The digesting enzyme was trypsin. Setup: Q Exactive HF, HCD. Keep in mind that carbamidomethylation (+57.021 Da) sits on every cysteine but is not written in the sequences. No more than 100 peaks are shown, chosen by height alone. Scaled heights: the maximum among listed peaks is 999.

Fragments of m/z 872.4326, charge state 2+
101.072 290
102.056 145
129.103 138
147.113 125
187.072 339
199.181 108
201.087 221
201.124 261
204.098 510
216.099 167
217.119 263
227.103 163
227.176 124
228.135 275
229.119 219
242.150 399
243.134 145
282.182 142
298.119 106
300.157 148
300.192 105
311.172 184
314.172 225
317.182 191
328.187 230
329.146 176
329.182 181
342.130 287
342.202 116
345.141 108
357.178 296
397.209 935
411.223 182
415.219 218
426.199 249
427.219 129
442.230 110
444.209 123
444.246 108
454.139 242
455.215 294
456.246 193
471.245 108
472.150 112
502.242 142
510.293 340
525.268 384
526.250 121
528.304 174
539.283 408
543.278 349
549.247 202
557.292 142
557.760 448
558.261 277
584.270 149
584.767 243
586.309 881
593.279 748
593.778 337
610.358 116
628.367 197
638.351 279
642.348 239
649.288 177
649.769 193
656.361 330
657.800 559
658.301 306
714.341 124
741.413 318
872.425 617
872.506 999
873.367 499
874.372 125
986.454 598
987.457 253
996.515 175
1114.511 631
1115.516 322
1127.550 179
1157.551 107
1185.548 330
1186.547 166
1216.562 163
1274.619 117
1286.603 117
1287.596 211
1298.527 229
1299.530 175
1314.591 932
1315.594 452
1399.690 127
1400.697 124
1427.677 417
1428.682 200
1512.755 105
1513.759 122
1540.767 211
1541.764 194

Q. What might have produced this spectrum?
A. SQERENELQAELLNA, 99%

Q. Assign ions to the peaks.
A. 204.098 is y2 | 317.182 is y3 | 216.099 is b2 | 345.141 is b3 | 986.454 is b8 | 1114.511 is b9 | 557.760 is b9 2+ | 1185.548 is b10 | 593.279 is b10 2+ | 1314.591 is b11 | 657.800 is b11 2+ | 1427.677 is b12 | 714.341 is b12 2+ | 1540.767 is b13 | 187.072 is y2-NH3 | 300.157 is y3-NH3 | 549.247 is b9-NH3 2+ | 584.270 is b10-H2O 2+ | 584.767 is b10-NH3 2+ | 649.288 is b11-NH3 2+ | 1157.551 is a10 | 1286.603 is a11 | 1399.690 is a12 | 872.425 is precursor 2+ | 314.172 is internal AEL | 329.146 is internal QAE | 357.178 is internal NEL | 442.230 is internal ELQA | 101.072 is Imm-Q | 102.056 is Imm-E | 558.261 is b9 2+ isotope | 593.778 is b10 2+ isotope | 658.301 is b11 2+ isotope | 987.457 is b8 isotope | 1115.516 is b9 isotope | 1186.547 is b10 isotope | 1315.594 is b11 isotope | 1400.697 is a12 isotope | 1428.682 is b12 isotope | 1541.764 is b13 isotope

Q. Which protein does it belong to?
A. Major antigen-like (LOC116302485, A0A6P8ILG1, Actinia tenebrosa), residues 2551 to 2565.

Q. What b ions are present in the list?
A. b2, b3, b8, b9, b10, b11, b12 and b13.